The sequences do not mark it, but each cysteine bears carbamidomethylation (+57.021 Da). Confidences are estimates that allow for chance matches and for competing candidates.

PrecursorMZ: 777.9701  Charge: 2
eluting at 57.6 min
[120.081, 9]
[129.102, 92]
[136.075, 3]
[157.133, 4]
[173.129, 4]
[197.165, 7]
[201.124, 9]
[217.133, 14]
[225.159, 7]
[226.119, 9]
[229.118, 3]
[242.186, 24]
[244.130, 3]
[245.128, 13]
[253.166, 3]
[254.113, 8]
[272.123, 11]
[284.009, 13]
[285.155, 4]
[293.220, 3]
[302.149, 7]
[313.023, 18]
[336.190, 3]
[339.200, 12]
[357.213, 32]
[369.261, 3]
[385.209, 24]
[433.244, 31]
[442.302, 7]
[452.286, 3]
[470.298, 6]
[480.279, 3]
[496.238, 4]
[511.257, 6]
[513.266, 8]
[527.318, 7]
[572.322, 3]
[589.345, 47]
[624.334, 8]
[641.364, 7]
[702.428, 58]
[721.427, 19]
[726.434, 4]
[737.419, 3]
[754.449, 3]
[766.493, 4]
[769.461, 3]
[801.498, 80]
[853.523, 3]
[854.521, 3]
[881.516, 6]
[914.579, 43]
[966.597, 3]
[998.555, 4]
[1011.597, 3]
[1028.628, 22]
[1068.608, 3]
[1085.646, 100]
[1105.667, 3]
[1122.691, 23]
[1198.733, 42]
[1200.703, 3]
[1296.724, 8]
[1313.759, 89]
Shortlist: {"LKDLGNLVLRPFGL": "high, 99%"}
Modifications: none
Molecular formula: C73H123N19O18
Mass error: -2.4 ppm
Matched intensity: 76%
From protein: Tetratricopeptide repeat protein 1 (TTC1, Q99614)
Neutral mass: 1553.926 Da
Residues whose order the peaks leave open: F12-L14
Fragment matches: 120.081 = immonium F | 201.124 = int(DL-CO) | 217.133 = int(PF-CO) | 225.159 = b2-NH3 | 229.118 = int(DL) | 242.186 = b2 | 244.130 = int(KD) | 245.128 = int(PF) | 285.155 = int(LGN) | 302.149 = int(PFG) | 336.190 = y3 | 339.200 = b3-H2O | 357.213 = b3 | 369.261 = int(VLR) | 433.244 = y4 | 442.302 = a4 | 452.286 = b4-H2O | 470.298 = b4 | 527.318 = b5 | 572.322 = y5-NH3 | 589.345 = y5 | 624.334 = b6-NH3 | 641.364 = b6 | 702.428 = y6 | 721.427 = y13++ | 737.419 = b7-NH3 | 754.449 = b7 | 769.461 = precursor-NH3++ | 801.498 = y7 | 853.523 = b8 | 854.521 = b8 M+1 | 914.579 = y8 | 966.597 = b9 | 1011.597 = y9-NH3 | 1028.628 = y9 | 1068.608 = y10-NH3 | 1085.646 = y10 | 1105.667 = b10-NH3 | 1122.691 = b10 | 1198.733 = y11 | 1296.724 = y12-NH3 | 1313.759 = y12

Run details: The origin of the sample is Homo sapiens. Fragmentation method: HCD.